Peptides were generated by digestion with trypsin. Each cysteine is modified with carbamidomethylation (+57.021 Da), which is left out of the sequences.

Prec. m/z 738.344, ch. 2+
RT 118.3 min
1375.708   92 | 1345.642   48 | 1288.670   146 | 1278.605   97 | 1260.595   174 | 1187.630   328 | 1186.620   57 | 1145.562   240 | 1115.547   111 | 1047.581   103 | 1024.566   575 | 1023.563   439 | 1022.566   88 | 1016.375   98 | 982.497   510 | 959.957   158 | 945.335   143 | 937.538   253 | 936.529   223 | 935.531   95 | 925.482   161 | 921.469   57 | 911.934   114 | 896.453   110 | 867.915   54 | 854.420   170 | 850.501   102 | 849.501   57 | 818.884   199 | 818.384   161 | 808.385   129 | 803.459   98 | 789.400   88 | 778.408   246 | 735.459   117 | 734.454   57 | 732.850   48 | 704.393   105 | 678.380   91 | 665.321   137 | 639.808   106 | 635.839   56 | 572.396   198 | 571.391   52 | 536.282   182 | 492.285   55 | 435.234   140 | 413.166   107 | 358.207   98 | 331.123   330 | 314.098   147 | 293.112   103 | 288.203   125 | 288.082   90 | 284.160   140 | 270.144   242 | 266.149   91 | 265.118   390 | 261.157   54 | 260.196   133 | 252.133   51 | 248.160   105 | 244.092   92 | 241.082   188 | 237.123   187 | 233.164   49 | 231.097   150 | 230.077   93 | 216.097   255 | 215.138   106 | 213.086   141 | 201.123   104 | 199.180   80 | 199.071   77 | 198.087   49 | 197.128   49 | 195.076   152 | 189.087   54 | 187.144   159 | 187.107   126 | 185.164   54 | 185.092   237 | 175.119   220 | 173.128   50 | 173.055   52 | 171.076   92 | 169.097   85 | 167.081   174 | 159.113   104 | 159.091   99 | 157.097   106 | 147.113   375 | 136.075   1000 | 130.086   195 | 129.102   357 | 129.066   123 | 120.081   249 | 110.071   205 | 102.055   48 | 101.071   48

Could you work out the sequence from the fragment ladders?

Precursor record: m/z 738.344 | charge 2+ | neutral mass 1474.673 Da.

The y series goes from the C-terminus, and its starting value is water plus a proton (19.018):
y1 175.119: +156.101 = R
y3 435.234: +260.115 = a gap, perhaps L/I + M(+15.99), or P + Y
y4 536.282: +101.048 = T
y5 665.321: +129.039 = E
y6 778.408: +113.087 = L/I
y7 925.482: +147.074 = F
y8 982.497: +57.015 = G
y9 1145.562: +163.065 = Y
y10 1260.595: +115.033 = D
From the last y ion up to MH+: 215.09 = a gap, perhaps N + T, or Q + S

b ladder, read from the N-terminal end, beginning with a proton (1.007):
b2 216.097: +215.090 = a gap, perhaps N + T, or Q + S
b3 331.123: +115.026 = D

What the steps support is {215.090}DYGFLET{260.115}R; they leave the rest open. I and L are not distinguished.

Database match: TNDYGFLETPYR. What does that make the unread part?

- TN: calculated 215.091, observed 215.090
- PY: calculated 260.116, observed 260.115
Peptide mass: 1474.673 Da (calculated).

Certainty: 0.99
Ions assigned: imm. E 102.055 | imm. F 120.081 | imm. Y 136.075 | y1 175.119 | b2-18 198.087 | b2-17 199.071 | b2 216.097 | b3-17 314.098 | b3 331.123 | y3 435.234 | y4 536.282 | y5 665.321 | y6 778.408 | y7 925.482 | y8 982.497 | y9 1145.562 | y10 1260.595